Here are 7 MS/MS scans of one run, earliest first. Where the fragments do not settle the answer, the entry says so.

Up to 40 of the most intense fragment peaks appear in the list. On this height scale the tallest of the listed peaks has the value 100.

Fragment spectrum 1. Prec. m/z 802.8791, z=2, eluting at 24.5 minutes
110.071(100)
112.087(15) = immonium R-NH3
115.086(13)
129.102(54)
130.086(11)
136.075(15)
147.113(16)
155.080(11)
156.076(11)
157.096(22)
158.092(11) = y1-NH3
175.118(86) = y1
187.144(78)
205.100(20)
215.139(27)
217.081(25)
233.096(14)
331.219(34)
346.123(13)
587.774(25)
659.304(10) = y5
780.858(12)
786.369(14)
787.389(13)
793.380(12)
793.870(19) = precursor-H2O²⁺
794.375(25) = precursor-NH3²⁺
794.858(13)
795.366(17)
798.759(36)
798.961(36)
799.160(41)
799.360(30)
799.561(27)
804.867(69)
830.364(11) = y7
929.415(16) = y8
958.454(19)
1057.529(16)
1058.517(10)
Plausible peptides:
  KTMTDVVGNPEEER [fair, 80%]
  anything else [speculative, 20%]

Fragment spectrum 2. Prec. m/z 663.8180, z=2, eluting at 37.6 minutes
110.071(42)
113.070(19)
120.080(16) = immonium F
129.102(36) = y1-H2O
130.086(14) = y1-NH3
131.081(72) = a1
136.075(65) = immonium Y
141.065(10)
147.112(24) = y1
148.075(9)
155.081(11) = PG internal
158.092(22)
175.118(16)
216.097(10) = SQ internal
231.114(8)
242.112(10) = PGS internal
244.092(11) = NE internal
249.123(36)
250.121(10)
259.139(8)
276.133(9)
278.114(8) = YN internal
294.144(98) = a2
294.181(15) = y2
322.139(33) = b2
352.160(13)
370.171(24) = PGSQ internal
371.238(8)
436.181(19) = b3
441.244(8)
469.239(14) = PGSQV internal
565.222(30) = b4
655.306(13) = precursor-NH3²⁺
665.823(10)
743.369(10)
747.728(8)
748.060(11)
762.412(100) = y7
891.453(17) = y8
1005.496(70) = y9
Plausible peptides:
  [Carbamidomethyl]-TYNEPGSQVFK [fair, 65%]
  anything else [speculative, 35%]

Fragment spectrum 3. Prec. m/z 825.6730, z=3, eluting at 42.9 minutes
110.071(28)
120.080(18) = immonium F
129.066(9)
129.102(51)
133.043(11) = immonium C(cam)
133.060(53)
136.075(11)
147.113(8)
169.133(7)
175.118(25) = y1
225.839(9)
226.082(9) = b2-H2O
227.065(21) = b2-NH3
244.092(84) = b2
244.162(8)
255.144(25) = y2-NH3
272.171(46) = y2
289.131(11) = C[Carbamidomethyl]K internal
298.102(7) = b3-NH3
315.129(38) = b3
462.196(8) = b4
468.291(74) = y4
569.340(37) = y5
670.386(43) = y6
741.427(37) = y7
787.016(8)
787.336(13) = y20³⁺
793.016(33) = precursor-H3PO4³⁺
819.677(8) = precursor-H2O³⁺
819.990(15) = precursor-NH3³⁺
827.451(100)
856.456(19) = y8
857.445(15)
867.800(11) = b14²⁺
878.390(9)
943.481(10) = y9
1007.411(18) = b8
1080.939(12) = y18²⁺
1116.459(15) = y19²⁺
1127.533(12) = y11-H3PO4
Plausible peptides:
  DQAFC[Carbamidomethyl]KQENEDS[Phospho]SDATTPVPR [good, 90%]
  DQAFC[Carbamidomethyl]KQENEDSS[Phospho]DATTPVPR [speculative, 5%]
The site of the modification is ambiguous.

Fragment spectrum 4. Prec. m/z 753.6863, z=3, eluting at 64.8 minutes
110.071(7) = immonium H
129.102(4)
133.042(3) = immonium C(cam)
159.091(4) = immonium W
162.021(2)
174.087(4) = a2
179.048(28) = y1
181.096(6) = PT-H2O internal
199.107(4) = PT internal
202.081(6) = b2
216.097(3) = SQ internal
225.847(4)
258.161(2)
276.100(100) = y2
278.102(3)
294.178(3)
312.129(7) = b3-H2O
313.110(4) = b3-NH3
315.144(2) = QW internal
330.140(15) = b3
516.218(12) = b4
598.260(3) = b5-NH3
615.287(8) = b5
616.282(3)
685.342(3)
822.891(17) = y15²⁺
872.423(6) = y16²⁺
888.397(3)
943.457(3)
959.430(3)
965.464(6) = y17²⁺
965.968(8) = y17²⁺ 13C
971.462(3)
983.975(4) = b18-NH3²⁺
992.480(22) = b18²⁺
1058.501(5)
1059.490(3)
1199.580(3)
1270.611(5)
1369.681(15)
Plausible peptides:
  NSQWVPTLPNSSHHLDAVPC[Carbamidomethyl] [good, 90%]

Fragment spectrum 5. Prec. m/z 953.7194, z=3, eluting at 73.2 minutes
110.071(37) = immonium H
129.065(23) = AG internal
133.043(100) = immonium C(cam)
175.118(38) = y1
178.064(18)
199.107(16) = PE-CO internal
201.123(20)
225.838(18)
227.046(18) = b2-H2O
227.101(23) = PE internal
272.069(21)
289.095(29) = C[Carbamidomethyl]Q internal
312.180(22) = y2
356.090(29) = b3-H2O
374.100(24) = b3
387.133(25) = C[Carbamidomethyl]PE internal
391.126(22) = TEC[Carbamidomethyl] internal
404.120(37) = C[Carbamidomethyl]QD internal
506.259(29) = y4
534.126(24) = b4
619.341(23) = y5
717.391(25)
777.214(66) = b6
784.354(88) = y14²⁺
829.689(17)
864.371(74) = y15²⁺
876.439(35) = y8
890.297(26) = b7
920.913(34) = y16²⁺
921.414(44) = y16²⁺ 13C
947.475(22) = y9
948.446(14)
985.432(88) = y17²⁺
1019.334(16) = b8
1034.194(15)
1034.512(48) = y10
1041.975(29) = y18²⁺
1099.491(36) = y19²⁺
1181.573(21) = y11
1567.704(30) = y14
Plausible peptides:
  C[Pyro-carbamidomethyl]TEC[Carbamidomethyl]QDIELC[Carbamidomethyl]PEC[Carbamidomethyl]FSAGAEIGHHR [fair, 75%]
  anything else [speculative, 25%]

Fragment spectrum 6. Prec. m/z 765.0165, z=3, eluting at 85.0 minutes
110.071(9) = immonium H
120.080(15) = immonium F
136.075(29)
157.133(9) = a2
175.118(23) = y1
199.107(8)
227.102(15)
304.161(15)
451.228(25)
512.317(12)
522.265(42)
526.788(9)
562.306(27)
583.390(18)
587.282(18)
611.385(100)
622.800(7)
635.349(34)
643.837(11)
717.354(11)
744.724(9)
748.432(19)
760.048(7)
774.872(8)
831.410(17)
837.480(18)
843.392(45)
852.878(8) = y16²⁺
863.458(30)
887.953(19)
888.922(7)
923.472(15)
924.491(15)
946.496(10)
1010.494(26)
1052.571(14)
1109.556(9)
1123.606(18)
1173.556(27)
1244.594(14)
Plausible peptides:
  AIEQFGFGNWEDMAAHVGASR [speculative, 30%]
  anything else [fair, 70%]

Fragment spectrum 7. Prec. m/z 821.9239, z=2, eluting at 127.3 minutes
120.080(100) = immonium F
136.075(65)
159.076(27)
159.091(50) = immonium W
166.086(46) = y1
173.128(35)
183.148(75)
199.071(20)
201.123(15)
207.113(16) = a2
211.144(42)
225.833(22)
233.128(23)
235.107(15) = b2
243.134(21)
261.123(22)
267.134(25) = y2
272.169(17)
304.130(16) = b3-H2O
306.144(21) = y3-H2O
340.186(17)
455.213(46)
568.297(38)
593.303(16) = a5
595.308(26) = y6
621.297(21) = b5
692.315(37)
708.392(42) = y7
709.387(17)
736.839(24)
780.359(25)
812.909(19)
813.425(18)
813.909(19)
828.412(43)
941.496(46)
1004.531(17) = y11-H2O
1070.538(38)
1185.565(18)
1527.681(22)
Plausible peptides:
  FSSWIGGSILASLGTF [good, 90%]

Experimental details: Sample from Homo sapiens. Sample conditions: strain: Expi293F; material: purified recombinant PBAF complex bound to acetylated nucleosome; treatment: DSS cross-linking with ADP-BeF3. Protein cleavage by trypsin. Acquired on Q Exactive with HCD.